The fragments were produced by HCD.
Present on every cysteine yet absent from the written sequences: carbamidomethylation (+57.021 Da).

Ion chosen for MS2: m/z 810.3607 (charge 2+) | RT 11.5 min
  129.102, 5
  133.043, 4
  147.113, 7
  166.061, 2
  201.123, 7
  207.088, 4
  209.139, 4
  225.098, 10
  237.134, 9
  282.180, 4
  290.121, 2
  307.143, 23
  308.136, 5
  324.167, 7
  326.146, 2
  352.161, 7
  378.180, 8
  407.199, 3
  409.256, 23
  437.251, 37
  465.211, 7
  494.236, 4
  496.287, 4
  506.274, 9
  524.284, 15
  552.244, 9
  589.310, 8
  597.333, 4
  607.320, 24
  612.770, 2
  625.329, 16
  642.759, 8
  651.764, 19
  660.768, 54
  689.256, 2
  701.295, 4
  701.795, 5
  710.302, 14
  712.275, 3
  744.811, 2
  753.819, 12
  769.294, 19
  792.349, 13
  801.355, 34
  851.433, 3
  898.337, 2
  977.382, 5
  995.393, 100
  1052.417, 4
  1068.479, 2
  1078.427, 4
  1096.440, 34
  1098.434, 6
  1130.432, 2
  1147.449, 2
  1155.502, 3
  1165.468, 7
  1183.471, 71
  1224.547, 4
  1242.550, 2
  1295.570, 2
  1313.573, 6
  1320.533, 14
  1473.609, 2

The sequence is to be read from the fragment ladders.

The precursor at m/z 810.3607 with charge 2+ has a neutral mass of 1618.707 Da.

y ladder, read from the C-terminal end, beginning with water plus a proton (19.018):
y1 147.113: +128.095 = K
y2 307.143: +160.030 = C(+57.02)
y3 378.180: +71.037 = A
y4 465.211: +87.031 = S
y5 552.244: +87.033 = S
y6 712.275: +160.031 = C(+57.02)
y7 769.294: +57.019 = G
y8 898.337: +129.043 = E
y9 995.393: +97.056 = P
y10 1096.440: +101.047 = T
y11 1183.471: +87.031 = S
y12 1320.533: +137.062 = H
Delta (MH+ - last y): 299.18 = a gap (could be L/I + W, in either order)

Reading from the N-terminal end, the b series starts at a proton (1.007):
b2 201.123: +200.116 = a gap (could be L/I + S, or T + V, in either order)
b4 437.251: +236.128 = a gap (could be H + V, in either order)
b5 524.284: +87.033 = S
b6 625.329: +101.045 = T
b8 851.433: +226.104 = a gap (could be E + P, in either order)
b10 1068.479: +217.046 = a gap (could be C(+57.02) + G, in either order)
b11 1155.502: +87.023 = S
b12 1242.550: +87.048 = S
b13 1313.573: +71.023 = A
b14 1473.609: +160.036 = C(+57.02)
MH+ - H2O - last b ion: 128.09 = K

Joining the ladders at b 201.123 and y 1320.533: 99.07 = V

Putting the steps together: <gap 200.116>VHSTPEGCSSACK. This is not a full sequence.

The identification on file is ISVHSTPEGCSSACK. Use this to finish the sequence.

200.116 = IS (calculated 200.116)
Its calculated mass is 1618.708 Da, and the precursor gives 1618.707.

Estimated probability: 99%
Interpreted peaks:
- 129.102: y(1)-H2O
- 133.043: immonium C(cam)
- 147.113: y(1)
- 201.123: b(2)
- 207.088: int HS-H2O
- 209.139: int VH-CO
- 225.098: int HS
- 237.134: int VH
- 282.180: b(3)-H2O
- 290.121: y(2)-NH3
- 307.143: y(2)
- 308.136: int HST-H2O
- 324.167: int SVH
- 326.146: int HST
- 378.180: y(3)
- 409.256: a(4)
- 437.251: b(4)
- 465.211: y(4)
- 496.287: a(5)
- 506.274: b(5)-H2O
- 524.284: b(5)
- 552.244: y(5)
- 597.333: a(6)
- 607.320: b(6)-H2O
- 612.770: b(12)-H2O(2+)
- 625.329: b(6)
- 651.764: y(12)-H2O(2+)
- 660.768: y(12)(2+)
- 701.295: y(13)-H2O(2+)
- 701.795: y(13)-NH3(2+)
- 710.302: y(13)(2+)
- 712.275: y(6)
- 744.811: y(14)-H2O(2+)
- 753.819: y(14)(2+)
- 769.294: y(7)
- 801.355: prec-H2O(2+)
- 851.433: b(8)
- 898.337: y(8)
- 977.382: y(9)-H2O
- 995.393: y(9)
- 1068.479: b(10)
- 1078.427: y(10)-H2O
- 1096.440: y(10)
- 1155.502: b(11)
- 1165.468: y(11)-H2O
- 1183.471: y(11)
- 1242.550: b(12)
- 1295.570: b(13)-H2O
- 1313.573: b(13)
- 1320.533: y(12)
- 1473.609: b(14)